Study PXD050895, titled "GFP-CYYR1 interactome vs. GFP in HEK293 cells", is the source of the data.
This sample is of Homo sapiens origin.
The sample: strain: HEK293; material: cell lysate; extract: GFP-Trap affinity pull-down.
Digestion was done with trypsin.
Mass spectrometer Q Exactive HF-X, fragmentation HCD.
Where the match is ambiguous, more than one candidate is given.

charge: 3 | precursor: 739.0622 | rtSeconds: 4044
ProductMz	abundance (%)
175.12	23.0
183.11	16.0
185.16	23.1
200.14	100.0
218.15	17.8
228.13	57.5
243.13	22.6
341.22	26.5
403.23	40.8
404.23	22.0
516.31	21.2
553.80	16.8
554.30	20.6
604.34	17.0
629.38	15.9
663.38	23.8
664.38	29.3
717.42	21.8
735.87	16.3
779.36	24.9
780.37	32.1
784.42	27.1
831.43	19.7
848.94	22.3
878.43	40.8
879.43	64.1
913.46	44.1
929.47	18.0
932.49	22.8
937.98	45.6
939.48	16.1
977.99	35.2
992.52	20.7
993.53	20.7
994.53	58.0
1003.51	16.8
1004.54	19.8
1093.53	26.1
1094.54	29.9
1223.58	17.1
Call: NLIEQLEQDKGMVIAETKR
Estimated confidence: 0.90
Mods: none; Chemical formula: C94H163N27O32S; Calculated mass: 2214.1678 Da; Error: -1.4 ppm; Intensity explained: 32%; Species: Homo sapiens; Measured neutral mass: 2214.165 Da; Stretches of unproven order: N1-L2, E4-V13, A15-K18
Labelled peaks: {"175.12": "y1", "200.14": "a2", "228.13": "b2", "341.22": "b3", "604.34": "y5", "717.42": "y6", "929.47": "y16-NH3++", "937.98": "y16++", "994.53": "y17++"}
Likely co-fragmented peptide: LGEHNIDVLEGNEQFINAAK, 3+, precursor 737.70. Ions: y2 218.15, y4 403.23, y5 516.31, y6 663.38, b7 779.36, b8 878.43